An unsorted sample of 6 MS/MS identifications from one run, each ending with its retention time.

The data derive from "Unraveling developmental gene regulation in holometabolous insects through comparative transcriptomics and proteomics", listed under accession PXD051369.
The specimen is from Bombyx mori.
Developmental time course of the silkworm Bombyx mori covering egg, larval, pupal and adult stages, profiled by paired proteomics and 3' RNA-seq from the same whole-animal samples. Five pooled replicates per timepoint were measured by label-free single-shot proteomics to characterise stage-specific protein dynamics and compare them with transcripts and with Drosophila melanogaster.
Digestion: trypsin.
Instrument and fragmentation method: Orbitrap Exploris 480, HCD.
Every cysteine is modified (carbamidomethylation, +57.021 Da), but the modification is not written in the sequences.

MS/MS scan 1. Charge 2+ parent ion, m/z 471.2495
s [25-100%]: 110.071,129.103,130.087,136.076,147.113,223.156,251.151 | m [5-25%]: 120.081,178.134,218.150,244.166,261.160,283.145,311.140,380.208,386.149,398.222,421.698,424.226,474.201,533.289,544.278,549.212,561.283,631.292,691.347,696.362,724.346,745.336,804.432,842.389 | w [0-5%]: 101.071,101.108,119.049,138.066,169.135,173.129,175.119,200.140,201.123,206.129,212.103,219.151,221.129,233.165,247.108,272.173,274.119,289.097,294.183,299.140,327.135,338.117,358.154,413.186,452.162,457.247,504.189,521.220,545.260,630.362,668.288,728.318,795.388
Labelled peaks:
101.11,K immonium
110.07,H immonium
120.08,F immonium
129.10,y1-H2O
130.09,y1-NH3
136.08,Y immonium
147.11,y1
200.14,y2-H2O
201.12,y2-NH3
218.15,y2
223.16,a2
233.17,int LF-CO
251.15,b2
261.16,int LF
283.15,int FY-CO
299.14,int YY-CO
311.14,int FY
327.14,int YY
380.21,b3-H2O
398.22,b3
424.23,int LFY
474.20,int FYY
533.29,a4
544.28,y4
561.28,b4
691.35,y5
724.35,b5
795.39,b6
804.43,y6
Proposed sequence: HLFYYAK
Reliability: 99%
RT (min): 48.2

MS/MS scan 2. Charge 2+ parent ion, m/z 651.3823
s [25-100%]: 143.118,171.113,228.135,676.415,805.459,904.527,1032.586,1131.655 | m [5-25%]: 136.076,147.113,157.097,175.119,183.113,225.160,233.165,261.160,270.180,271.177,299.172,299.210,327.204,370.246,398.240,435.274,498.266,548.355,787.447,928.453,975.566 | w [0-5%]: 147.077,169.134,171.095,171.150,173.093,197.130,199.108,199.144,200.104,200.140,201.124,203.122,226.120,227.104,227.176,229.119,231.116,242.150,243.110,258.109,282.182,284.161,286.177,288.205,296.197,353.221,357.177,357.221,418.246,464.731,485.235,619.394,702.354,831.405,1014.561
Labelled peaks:
143.12,a2
157.10,int VG
171.11,b2
171.15,int VV-CO
175.12,y1
199.14,int VV
201.12,int VE-CO
228.14,int VGA
229.12,int VE
233.17,int LF-CO
242.15,int GAL
258.11,int EGA
261.16,int LF
270.18,b3
271.18,y2-NH3
288.21,y2
299.21,a4
327.20,b4
357.18,int GAVE
370.25,a5
398.24,b5
418.25,y3-NH3
435.27,y3
548.36,y4
619.39,y5
676.42,y6
787.45,y7-H2O
805.46,y7
904.53,y8
975.57,y9
1014.56,b11
1032.59,y10
1131.66,y11
Proposed sequence: AVVGAVEGALFLR
Reliability: 99%
RT (min): 101.1

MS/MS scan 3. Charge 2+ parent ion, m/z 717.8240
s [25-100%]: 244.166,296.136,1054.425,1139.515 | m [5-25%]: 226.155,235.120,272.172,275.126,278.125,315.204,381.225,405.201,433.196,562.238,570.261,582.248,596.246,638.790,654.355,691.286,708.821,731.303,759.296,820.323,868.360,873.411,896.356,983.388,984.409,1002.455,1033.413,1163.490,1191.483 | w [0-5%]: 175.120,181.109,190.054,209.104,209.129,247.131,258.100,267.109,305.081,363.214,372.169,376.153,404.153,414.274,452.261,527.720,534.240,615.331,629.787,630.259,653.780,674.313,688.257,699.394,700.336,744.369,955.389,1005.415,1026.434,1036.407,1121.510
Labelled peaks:
181.11,int AH-CO
209.10,int AH
226.16,y2-H2O
235.12,int HP
244.17,y2
247.13,int HH-CO
267.11,int HE
275.13,int HH
278.13,b3-H2O
296.14,b3
363.21,y3-H2O
372.17,int YAH
381.23,y3
405.20,a4
433.20,b4
452.26,y4
527.72,b9++
534.24,a5
562.24,b5
570.26,y9++
596.25,b10++
615.33,y5
629.79,y10-H2O++
638.79,y10++
674.31,y11++
691.29,b6
708.82,p-H2O++
744.37,y6
820.32,b7
873.41,y7
955.39,a8
983.39,b8
1002.46,y8
1026.43,a9
1036.41,b9-H2O
1054.43,b9
1121.51,y9-H2O
1139.52,y9
1163.49,a10
1191.48,b10
Proposed sequence: SAHHEEEYAHPK
Reliability: 99%
RT (min): 31.2

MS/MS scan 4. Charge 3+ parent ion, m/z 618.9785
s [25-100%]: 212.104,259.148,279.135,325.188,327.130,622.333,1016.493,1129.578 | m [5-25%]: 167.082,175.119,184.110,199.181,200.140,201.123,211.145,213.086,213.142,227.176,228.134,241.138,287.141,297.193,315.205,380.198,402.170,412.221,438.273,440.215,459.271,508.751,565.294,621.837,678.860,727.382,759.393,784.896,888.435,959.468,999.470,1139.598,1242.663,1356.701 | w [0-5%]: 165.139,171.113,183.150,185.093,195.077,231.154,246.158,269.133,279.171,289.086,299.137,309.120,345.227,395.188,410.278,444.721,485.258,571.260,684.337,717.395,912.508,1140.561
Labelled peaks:
171.11,int IG
175.12,y1
184.11,int PN-CO
185.09,int DP-CO
199.18,int II-CO
200.14,int NI-CO
212.10,int PN
213.09,int DP
227.18,int II
228.13,int NI
246.16,y2
259.15,a2
269.13,b2-H2O
287.14,b2
325.19,int PNI
327.13,int DPN
345.23,y3
380.20,y6++
402.17,b3
438.27,int PNII
440.22,int DPNI
444.72,y7++
459.27,y4
485.26,y13+++
508.75,y9++
565.29,y10++
621.84,y11++
622.33,y5
678.86,y12++
727.38,y13++
759.39,y6
784.90,y14++
888.44,y7
959.47,y8
999.47,y9-NH3
1016.49,y9
1129.58,y10
1242.66,y11
1356.70,y12
Proposed sequence: (+26)-IM(ox)DPNIIGAEHYNVAR
Reliability: 90%
RT (min): 100.6

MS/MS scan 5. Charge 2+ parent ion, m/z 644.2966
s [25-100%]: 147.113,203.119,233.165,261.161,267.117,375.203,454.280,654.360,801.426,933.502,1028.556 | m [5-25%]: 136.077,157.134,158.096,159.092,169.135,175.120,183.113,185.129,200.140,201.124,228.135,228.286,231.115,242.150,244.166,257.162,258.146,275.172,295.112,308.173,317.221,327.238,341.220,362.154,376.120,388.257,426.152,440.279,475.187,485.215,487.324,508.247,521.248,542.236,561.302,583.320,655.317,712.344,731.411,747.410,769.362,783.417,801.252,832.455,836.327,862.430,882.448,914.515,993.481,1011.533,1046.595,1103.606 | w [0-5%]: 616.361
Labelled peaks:
147.11,y1
231.12,b2-CH4SO
257.16,y2-H2O
258.15,y2-NH3
267.12,a2
275.17,y2
295.11,b2
362.15,b3-CH4SO
388.26,y3
426.15,b3
487.32,y4
616.36,y5
747.41,y6
801.25,b6
836.33,b7-CH4SO
862.43,y7
993.48,y8
Proposed sequence: M(ox)FMN(deam)MEVLQK
Reliability: 99%
RT (min): 85.2

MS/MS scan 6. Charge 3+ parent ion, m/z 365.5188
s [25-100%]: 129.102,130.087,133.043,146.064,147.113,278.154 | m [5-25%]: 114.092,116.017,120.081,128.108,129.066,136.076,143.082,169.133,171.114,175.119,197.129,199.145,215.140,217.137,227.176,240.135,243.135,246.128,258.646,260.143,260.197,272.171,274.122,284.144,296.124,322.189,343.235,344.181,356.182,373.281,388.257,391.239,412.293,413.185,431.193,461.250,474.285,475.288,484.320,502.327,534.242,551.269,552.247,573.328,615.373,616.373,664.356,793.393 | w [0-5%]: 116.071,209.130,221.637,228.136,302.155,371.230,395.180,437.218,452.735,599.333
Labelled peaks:
129.10,y1-H2O
130.09,y1-NH3
133.04,C(cam) immonium
146.06,a1
147.11,y1
215.14,int EL-CO
243.14,int EL
246.13,int LC-CO
260.14,y2-H2O
274.12,int LC
278.15,y2
284.14,b2-H2O
302.16,b2
371.23,int KEL
391.24,y3
413.19,b3-H2O
431.19,b3
452.74,y7-NH3++
461.25,y7++
534.24,y4-NH3
551.27,y4
664.36,y5
793.39,y6
Proposed sequence: (+26)-M(ox)KELCIMK
Reliability: 90%
RT (min): 70.5